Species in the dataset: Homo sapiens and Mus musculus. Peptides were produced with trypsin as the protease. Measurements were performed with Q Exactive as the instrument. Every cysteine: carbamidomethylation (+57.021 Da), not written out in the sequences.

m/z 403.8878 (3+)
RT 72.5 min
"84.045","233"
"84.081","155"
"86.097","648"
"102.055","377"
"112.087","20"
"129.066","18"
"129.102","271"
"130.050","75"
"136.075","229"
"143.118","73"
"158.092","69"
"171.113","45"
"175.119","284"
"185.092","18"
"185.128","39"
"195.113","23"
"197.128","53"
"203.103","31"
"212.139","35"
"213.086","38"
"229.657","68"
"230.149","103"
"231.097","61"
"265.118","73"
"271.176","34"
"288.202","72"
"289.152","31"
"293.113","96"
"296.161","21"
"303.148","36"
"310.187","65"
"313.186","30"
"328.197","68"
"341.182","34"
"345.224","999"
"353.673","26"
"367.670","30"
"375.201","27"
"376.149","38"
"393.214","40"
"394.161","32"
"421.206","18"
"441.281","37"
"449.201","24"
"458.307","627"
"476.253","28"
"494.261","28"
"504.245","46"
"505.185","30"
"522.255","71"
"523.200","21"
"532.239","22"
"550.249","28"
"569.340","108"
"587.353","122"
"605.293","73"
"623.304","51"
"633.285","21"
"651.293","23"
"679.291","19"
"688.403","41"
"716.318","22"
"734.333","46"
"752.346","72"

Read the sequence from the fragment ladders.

The precursor at m/z 403.8878 with charge 3+ has a neutral mass of 1208.642 Da.

From a start of water plus a proton (19.018), the y ions read from the C-terminal end:
y1 175.119: +156.101 = R
y2 288.202: +113.083 = L/I
y3 345.224: +57.022 = G
y4 458.307: +113.083 = L/I
y5 587.353: +129.046 = E
y6 688.403: +101.050 = T
Subtract the last y ion from the whole peptide (MH+): 521.25 = residues left unassigned

The b series goes from the N-terminus, and its starting value is a proton (1.007):
b2 230.149: +229.142 = possibly K + T (order not shown)
b3 393.214: +163.065 = Y
b4 522.255: +129.041 = E
b5 623.304: +101.049 = T
b6 752.346: +129.042 = E

Sequence with mass gaps: <229.142>YETELGLR. Any L could be I.

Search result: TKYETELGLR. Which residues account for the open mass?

- TK: calculated 229.143, observed 229.142
The peptide's calculated mass is 1208.640 Da.

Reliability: high, 98%
Assignments:
E-H2O immonium	84.045
K-NH3 immonium	84.081
L/I immonium	86.097
E immonium	102.055
R-NH3 immonium	112.087
Y immonium	136.075
LG-CO internal	143.118
y1-NH3	158.092
LG internal	171.113
y1	175.119
ET-CO internal	203.103
b2-H2O	212.139
ET-H2O internal	213.086
y4 2+	229.657
b2	230.149
ET internal	231.097
YE-CO internal	265.118
y2-NH3	271.176
y2	288.202
YE internal	293.113
b5-H2O 2+	303.148
y3-NH3	328.197
y3	345.224
b6-H2O 2+	367.670
b3-H2O	375.201
YET-H2O internal	376.149
b3	393.214
YET internal	394.161
KYE internal	421.206
y4-NH3	441.281
y4	458.307
a4	494.261
b4-H2O	504.245
b4	522.255
YETE internal	523.200
y5-H2O	569.340
y5	587.353
b5-H2O	605.293
b5	623.304
y6	688.403
b6-H2O	734.333
b6	752.346